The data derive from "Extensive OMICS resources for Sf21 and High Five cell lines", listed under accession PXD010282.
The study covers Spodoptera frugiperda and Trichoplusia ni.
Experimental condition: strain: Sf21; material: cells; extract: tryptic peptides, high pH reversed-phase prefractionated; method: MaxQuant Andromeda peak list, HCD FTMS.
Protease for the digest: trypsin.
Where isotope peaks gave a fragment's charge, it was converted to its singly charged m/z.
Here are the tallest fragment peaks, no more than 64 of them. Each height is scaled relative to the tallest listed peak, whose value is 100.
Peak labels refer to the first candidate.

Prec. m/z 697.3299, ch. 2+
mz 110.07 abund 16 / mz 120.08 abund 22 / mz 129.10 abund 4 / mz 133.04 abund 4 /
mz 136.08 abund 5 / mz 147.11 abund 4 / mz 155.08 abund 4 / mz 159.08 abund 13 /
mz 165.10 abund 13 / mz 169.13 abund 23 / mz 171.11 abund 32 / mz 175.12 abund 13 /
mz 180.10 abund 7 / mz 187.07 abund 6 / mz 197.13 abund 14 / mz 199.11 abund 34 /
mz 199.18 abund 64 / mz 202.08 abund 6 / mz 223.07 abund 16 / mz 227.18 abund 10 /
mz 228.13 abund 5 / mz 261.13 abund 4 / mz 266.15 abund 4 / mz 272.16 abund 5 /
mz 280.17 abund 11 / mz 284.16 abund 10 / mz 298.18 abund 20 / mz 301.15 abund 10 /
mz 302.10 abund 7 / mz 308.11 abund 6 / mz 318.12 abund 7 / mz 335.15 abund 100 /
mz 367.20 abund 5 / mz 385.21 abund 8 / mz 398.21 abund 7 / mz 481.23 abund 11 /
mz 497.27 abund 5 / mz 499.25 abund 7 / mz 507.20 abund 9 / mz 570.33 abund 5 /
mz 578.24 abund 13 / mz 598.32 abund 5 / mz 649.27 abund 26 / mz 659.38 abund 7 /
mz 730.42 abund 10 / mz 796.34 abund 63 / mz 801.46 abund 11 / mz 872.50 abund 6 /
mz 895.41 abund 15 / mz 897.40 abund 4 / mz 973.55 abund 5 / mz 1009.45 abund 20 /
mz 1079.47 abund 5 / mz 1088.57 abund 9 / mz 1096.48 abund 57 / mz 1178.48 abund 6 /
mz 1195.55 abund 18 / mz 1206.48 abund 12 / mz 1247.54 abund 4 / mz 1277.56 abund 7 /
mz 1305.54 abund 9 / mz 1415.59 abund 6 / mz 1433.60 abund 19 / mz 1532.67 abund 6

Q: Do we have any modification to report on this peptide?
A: Yes, as follows: carbamidomethylation on C12.

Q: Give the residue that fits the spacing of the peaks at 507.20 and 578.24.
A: Gap: 71.04 | Match: alanine (A) | Residue mass: 71.04

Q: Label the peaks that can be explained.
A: 175.12 y1 | 335.15 y2 | 507.20 y4 | 578.24 y5 | 649.27 y6 | 796.34 y7 | 895.41 y8 | 1009.45 y9 | 1096.48 y10 | 1195.55 y11 | 199.11 b2 | 298.18 b3 | 385.21 b4 | 499.25 b5 | 598.32 b6 | 318.12 y2-NH3 | 1079.47 y10-NH3 | 280.17 b3-H2O | 367.20 b4-H2O | 171.11 a2 | 570.33 a6 | 169.13 int PV-CO | 197.13 int PV | 202.08 int SN | 266.15 int PVS-H2O | 284.16 int PVS | 301.15 int VSN | 398.21 int PVSN | 497.27 int PVSNV | 120.08 imm. F | 133.04 imm. C(cam)

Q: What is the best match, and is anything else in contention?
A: TPVSNVFAAGDC[Carbamidomethyl]R
P(correct): 99%
Could also be: none

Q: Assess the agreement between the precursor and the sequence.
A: Taking 697.3301 as the calculated m/z, the error equals -0.3 ppm.

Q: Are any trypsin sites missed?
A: No.